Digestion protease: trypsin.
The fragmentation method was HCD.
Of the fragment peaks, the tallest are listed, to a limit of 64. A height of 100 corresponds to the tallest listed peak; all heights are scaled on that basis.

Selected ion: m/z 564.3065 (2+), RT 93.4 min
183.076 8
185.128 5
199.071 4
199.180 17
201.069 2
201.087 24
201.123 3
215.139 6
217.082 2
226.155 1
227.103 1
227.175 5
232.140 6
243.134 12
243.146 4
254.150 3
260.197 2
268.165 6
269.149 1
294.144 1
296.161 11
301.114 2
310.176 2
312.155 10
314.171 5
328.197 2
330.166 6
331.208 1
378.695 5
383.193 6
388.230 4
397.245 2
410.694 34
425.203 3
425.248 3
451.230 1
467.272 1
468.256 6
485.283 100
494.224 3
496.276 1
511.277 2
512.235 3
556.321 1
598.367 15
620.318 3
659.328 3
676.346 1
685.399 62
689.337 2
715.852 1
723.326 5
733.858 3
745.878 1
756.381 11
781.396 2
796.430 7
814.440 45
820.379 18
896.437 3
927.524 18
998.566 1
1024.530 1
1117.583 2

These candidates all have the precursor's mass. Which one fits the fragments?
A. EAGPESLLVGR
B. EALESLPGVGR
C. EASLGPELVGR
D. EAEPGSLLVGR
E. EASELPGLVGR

B, sequence EALESLPGVGR. Count the b and y ions that match: 5 for A, 12 for B, 5 for C, 5 for D and 6 for E.

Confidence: 99%
Matched peaks:
- b2-18, 183.08
- internal-AL, 185.13
- internal-ES-18, 199.07
- b2, 201.09
- internal-SL, 201.12
- internal-LE-28, 215.14
- internal-ES, 217.08
- y2, 232.14
- internal-LE, 243.13
- y5^2, 243.15
- internal-PGV, 254.15
- internal-LPG, 268.17
- b3-18, 296.16
- internal-LES-18, 312.16
- b3, 314.17
- internal-LES, 330.17
- y3, 331.21
- y4, 388.23
- b4-18, 425.20
- y5-17, 468.26
- y5, 485.28
- b5-18, 512.24
- y6, 598.37
- y7, 685.40
- y8-18, 796.43
- y8, 814.44
- y9, 927.52
- y10, 998.57